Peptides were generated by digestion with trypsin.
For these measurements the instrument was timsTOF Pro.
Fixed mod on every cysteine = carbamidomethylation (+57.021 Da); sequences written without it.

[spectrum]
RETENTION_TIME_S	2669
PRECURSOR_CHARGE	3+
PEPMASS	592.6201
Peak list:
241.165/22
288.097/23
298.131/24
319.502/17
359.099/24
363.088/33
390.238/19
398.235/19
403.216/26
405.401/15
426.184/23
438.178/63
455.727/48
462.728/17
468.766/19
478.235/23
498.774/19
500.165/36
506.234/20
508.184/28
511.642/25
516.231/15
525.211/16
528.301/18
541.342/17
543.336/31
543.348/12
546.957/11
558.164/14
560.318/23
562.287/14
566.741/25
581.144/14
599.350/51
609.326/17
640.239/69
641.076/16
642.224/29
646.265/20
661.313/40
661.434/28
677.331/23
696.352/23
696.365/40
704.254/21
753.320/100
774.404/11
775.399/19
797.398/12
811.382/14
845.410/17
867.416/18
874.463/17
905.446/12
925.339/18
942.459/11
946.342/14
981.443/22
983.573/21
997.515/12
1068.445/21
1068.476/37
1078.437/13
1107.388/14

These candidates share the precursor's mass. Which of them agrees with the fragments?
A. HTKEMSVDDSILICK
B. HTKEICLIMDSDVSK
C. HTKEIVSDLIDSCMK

C (HTKEIVSDLIDSCMK).

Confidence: 99%
Marked peaks:
* 438.18 = y3
* 525.21 = y4
* 640.24 = y5
* 753.32 = y6
* 981.44 = y8
* 1068.48 = y9
* 609.33 = b5
* 455.73 = b8++
* 508.18 = y4-NH3
* 811.38 = y14-NH3++
* 478.24 = b4-H2O